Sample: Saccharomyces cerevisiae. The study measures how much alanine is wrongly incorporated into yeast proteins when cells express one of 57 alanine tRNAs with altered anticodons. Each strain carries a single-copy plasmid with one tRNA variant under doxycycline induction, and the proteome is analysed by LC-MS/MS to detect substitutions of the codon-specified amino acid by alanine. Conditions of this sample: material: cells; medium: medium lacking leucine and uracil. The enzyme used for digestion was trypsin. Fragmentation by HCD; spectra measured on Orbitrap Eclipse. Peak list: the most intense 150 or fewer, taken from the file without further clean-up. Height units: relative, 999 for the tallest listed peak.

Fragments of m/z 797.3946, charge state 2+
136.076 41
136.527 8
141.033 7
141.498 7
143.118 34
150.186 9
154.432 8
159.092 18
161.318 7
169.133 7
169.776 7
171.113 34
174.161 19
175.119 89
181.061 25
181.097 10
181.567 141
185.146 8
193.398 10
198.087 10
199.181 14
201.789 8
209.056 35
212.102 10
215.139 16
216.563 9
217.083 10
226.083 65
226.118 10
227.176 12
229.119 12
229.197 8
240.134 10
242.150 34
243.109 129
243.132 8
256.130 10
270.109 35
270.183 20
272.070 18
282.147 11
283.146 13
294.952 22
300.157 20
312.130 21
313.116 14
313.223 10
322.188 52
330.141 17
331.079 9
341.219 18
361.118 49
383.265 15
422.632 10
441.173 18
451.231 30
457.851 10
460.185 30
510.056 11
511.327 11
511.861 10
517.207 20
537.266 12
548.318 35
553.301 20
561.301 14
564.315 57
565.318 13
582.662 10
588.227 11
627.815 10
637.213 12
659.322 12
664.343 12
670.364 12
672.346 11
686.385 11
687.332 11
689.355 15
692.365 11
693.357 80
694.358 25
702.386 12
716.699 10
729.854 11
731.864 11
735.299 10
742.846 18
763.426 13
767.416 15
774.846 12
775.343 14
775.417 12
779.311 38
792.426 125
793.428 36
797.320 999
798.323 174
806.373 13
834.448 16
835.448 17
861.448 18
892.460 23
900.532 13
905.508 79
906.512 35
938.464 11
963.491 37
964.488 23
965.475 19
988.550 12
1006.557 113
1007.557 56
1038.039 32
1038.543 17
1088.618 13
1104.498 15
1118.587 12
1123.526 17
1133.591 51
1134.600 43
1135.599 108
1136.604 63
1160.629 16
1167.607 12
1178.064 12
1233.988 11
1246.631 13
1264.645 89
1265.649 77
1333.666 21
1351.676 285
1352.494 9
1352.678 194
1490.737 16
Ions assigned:
ion	m/z
y1	175.119
y2	322.188
y3	451.231
y4	564.315
y5	693.357
y6	792.426
y7	905.508
y8	1006.557
y9	1135.599
y10	1264.645
y11	1351.676
b2	243.109
b3	330.141
b5	588.227
y8-18	988.550
y10-18	1246.631
y11-18	1333.666
y12-17^2+	731.864
b2-17	226.083
b3-18	312.130
b3-17	313.116
b4-18	441.173
TL internal	215.139
SE internal	217.083
VE internal	229.119
EL internal	243.132
y4 13C	565.318
y5 13C	694.358
y6 13C	793.428
y7 13C	906.512
y8 13C	1007.557
y9 13C	1136.604
y10 13C	1265.649
y11 13C	1352.678
Ranking:
* NQSEETLVELEFR 99%
PTMs: none | Formula: C68H108N18O26 | Theoretical neutral mass: 1592.7682 Da | Error: +4.0 ppm | Intensity explained: 40% | Bond coverage: 11 of 12 | Organism: Saccharomyces cerevisiae